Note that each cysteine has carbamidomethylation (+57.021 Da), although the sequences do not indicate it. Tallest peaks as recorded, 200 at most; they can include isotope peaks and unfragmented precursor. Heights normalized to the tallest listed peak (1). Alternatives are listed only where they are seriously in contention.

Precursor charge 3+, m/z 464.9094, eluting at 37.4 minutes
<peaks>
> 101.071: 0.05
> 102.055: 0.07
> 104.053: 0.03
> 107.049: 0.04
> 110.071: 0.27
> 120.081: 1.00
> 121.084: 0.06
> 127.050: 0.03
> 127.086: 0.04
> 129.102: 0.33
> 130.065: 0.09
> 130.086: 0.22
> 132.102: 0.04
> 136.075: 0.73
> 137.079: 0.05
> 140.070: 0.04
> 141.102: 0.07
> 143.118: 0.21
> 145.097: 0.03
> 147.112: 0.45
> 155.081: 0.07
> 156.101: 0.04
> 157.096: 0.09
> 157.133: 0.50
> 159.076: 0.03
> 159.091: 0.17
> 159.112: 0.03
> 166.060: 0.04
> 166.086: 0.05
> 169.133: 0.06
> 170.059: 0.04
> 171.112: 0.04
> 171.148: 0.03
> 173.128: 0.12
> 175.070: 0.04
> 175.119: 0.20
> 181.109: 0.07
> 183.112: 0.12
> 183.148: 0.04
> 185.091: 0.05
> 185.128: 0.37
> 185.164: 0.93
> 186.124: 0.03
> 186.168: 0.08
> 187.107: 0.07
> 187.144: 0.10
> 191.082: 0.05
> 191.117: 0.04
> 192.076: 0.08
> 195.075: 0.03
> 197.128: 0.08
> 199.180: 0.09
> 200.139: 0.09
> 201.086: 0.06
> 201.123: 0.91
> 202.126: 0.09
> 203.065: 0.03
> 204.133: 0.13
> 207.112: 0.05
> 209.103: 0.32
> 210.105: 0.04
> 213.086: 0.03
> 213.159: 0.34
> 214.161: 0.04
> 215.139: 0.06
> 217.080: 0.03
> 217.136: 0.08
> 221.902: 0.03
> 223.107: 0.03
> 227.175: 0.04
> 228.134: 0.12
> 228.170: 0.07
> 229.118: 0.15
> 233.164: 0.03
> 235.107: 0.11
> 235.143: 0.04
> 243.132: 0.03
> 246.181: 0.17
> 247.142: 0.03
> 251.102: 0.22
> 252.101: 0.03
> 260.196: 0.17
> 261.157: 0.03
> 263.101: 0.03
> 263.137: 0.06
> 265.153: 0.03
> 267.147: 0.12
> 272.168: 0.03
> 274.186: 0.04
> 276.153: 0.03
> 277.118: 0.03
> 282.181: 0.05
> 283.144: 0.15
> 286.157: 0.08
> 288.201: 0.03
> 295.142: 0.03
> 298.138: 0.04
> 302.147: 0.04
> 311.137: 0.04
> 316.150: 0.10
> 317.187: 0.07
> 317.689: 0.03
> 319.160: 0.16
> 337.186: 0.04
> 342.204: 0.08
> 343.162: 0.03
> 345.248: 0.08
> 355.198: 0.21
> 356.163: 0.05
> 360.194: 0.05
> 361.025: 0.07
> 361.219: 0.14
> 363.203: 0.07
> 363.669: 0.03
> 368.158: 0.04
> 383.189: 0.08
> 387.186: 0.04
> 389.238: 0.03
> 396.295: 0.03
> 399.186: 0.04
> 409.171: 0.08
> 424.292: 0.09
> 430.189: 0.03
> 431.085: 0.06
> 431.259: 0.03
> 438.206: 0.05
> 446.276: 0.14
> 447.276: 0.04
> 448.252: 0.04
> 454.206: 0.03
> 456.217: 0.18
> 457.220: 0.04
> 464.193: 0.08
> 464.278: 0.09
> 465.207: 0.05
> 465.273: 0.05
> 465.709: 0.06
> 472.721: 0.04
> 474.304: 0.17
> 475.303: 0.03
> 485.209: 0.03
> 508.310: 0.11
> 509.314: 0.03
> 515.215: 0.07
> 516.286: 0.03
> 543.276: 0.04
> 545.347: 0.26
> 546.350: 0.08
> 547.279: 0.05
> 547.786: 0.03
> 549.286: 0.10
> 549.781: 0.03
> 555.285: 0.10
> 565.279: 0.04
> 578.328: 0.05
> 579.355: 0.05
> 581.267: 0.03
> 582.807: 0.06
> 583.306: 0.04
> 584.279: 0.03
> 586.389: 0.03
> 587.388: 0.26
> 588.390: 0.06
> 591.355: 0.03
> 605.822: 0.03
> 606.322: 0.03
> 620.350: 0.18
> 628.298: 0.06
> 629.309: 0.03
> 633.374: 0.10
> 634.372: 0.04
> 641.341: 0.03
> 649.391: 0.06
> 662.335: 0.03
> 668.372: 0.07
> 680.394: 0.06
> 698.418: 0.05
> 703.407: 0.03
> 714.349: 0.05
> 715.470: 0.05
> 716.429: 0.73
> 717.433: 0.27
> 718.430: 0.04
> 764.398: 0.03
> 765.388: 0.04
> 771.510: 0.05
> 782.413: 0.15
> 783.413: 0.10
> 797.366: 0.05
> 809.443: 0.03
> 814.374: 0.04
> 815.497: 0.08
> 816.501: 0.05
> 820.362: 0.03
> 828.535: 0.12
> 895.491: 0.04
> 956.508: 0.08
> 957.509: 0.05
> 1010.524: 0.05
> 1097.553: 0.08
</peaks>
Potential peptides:
#1 DLAHFETAYVVK | near certain
Precursor error: -1.5 ppm
Order not shown by the fragments: D1-L2, A3-H4
Annotation:
102.055: imm(E)
110.071: imm(H)
120.081: imm(F)
121.084: imm(F) iso1
129.102: y1-H2O
130.086: y1-NH3
136.075: imm(Y)
137.079: imm(Y) iso1
147.112: y1
173.128: y3 2+
201.123: a2
202.126: a2 iso1
228.170: y2-H2O
229.118: b2
246.181: y2
345.248: y3
508.310: y4
509.314: y4 iso1
579.355: y5
582.807: y10 2+
583.306: y10 2+ iso1
584.279: b5
680.394: y6
809.443: y7
814.374: b7
956.508: y8
957.509: y8 iso1

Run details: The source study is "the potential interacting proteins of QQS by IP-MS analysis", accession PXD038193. Taxonomy: Arabidopsis thaliana. The sample: material: anthers; time: flower stage 12-15; genotype: QQS overexpression (35S:QQS-Flag); extract: anti-FLAG immunoprecipitation. Digestion protease: trypsin. Run on LTQ, fragmented with HCD.